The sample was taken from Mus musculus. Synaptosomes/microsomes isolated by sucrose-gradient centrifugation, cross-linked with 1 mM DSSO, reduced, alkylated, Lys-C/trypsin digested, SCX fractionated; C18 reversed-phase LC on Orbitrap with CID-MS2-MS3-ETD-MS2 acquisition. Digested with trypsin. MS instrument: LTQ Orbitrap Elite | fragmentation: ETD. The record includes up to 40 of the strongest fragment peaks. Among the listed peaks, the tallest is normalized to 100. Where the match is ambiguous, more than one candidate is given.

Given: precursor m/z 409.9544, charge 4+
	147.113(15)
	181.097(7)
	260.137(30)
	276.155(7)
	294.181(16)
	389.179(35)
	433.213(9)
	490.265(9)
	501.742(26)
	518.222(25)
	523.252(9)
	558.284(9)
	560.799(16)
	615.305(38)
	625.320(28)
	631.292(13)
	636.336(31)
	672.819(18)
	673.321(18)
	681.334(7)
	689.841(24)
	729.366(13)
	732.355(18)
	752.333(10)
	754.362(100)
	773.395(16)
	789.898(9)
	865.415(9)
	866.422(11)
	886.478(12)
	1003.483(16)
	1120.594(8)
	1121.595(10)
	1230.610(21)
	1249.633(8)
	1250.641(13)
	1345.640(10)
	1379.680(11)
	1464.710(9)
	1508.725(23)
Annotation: y1 at 147.113; y2 at 276.155; y5 at 631.292; z2 at 260.137; z3 at 389.179; z4 at 518.222; z6 at 752.333; z7 at 865.415; z7 2+ at 433.213; z8 2+ at 501.742; z9 2+ at 558.284; z10 2+ at 615.305; z11 2+ at 672.819; z12 2+ at 729.366; c1 at 181.097; c2 at 294.181; c4 at 523.252; c5 at 636.336; c6 at 773.395; c7 at 886.478; c9 at 1120.594; c9 2+ at 560.799; c10 at 1249.633; c10 2+ at 625.320; c11 2+ at 689.841; c12 2+ at 754.362; z7+H at 866.422; z8+H at 1003.483; z10+H at 1230.610; z11+H at 1345.640; z11 2+ M+1 at 673.321; c9 M+1 at 1121.595; c10 M+1 at 1250.641
Candidate: YLDNIHLHPEEEK (confidence 99%)
PTMs: none; Theoretical neutral mass: 1635.7893 Da; Bonds covered: 11 of 12; Source protein: UBX domain-containing protein 6 (Ubxn6, Q99PL6); Organism: Mus musculus; Observed mass: 1635.788 Da; Residues the ladder does not order: H8-P9